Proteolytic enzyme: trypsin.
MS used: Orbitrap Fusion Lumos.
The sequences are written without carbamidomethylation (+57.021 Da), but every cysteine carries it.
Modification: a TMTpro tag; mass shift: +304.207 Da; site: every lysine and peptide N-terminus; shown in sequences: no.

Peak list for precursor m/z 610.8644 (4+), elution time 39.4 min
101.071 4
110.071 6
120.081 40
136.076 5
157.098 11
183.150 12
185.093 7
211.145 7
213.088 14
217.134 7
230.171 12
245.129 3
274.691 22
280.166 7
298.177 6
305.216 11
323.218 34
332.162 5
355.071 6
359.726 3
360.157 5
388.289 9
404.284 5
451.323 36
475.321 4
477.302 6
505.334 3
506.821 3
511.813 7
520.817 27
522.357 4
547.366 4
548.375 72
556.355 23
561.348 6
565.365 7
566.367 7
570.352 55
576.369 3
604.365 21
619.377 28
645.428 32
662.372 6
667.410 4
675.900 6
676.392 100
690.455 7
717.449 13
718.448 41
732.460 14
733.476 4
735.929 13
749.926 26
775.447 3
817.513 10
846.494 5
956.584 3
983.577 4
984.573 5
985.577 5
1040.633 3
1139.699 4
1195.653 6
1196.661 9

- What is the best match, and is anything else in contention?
  SKESVPDFPLSPPK
Certainty: very high, 99%

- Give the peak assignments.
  [(120.08, "F immonium"), (157.10, "SP-CO internal"), (183.15, "PL-CO internal"), (185.09, "SP internal"), (211.15, "PL internal"), (213.09, "PD internal"), (217.13, "FP-CO internal"), (245.13, "FP internal"), (274.69, "y2++"), (280.17, "PLS-H2O internal"), (298.18, "PLS internal"), (305.22, "tag ion"), (323.22, "y3++"), (360.16, "PDF internal"), (451.32, "y1"), (477.30, "b3++"), (511.81, "b4-H2O++"), (520.82, "b4++"), (548.38, "y2"), (561.35, "b5-H2O++"), (570.35, "b5++"), (645.43, "y3"), (676.39, "b7++"), (732.46, "y4"), (749.93, "b8++"), (1040.63, "b4"), (1139.70, "b5")]

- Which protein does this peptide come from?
  Stathmin (Stmn1, P54227), residues 28 to 41.

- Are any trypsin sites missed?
  The sequence shows 1: after K2.